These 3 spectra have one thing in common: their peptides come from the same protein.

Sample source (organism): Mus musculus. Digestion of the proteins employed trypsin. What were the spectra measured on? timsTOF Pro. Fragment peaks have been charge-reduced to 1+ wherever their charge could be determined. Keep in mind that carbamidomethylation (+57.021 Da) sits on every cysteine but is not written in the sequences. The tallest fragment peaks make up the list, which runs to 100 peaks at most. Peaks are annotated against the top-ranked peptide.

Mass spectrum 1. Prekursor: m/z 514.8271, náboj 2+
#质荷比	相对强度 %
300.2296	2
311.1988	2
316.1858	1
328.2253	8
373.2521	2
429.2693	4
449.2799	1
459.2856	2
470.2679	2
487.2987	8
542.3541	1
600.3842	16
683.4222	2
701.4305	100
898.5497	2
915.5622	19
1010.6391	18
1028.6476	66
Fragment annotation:
* 373.25 = y3
* 487.30 = y4
* 600.38 = y5
* 701.43 = y6
* 915.56 = y7
* 328.23 = b2
* 429.27 = b3
* 542.35 = b4
* 470.27 = y4-NH3
* 683.42 = y6-H2O
* 449.28 = y7-H2O(2+)
* 311.20 = b2-NH3
* 300.23 = a2
* 1028.65 = parent
* 316.19 = int(K[hydroxyisobutyryl]T)
Proposed peptides:
1. LK[hydroxyisobutyryl]TINVVR [high, 90%]

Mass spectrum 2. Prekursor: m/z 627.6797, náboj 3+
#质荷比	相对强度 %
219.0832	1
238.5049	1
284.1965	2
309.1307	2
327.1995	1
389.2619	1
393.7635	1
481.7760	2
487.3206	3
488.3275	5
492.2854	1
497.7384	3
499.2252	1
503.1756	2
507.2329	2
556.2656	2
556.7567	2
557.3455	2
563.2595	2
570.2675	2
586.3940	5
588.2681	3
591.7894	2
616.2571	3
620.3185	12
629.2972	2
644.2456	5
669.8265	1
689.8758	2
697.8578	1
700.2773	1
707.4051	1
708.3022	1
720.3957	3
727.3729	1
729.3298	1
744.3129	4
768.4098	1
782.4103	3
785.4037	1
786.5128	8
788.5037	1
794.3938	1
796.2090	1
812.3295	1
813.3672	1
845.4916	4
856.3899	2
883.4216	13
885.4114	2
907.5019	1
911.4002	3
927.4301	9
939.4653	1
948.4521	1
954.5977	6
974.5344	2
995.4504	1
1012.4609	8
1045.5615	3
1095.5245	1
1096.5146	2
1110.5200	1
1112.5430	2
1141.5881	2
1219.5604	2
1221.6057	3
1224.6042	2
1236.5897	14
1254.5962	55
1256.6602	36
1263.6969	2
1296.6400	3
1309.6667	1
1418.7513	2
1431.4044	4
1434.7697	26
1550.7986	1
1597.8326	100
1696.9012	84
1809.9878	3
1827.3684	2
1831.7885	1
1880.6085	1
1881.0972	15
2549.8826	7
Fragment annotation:
* 487.32 = y4
* 586.39 = y5
* 786.51 = y6
* 954.60 = y8
* 1263.70 = y11
* 1434.77 = y13
* 1597.83 = y14
* 1696.90 = y15
* 1809.99 = y16
* 284.20 = b3
* 927.43 = b9
* 1095.52 = b11
* 697.86 = b13(2+)
* 794.39 = b8-H2O
* 309.13 = int(GNH)
Proposed peptides:
1. ALVYGNHGDPAK[Lactyl]VVQLK [high, 90%]

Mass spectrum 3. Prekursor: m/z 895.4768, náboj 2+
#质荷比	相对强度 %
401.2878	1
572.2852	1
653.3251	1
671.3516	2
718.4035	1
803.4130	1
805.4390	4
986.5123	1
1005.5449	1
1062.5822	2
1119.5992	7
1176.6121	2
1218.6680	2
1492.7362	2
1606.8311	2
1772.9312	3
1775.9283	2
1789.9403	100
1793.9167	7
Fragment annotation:
* 401.29 = y3
* 718.40 = y6
* 805.44 = y7
* 1005.54 = y8
* 1062.58 = y9
* 1119.60 = y10
* 1218.67 = y11
* 1492.74 = y13
* 803.41 = y14(2+)
* 572.29 = b5
* 671.35 = b6
* 1789.94 = parent
Proposed peptides:
1. LALNCVGGK[Lactyl]SSTELLR [high, 90%]

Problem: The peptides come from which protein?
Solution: Enoyl-[acyl-carrier-protein] reductase, mitochondrial (Mecr, Q9DCS3).

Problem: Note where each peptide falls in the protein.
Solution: ALVYGNHGDPAKVVQLK (45-61), LKTINVVR (209-216), LALNCVGGKSSTELLR (259-274).

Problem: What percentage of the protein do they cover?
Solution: 41 of 373 amino acid residues (11%).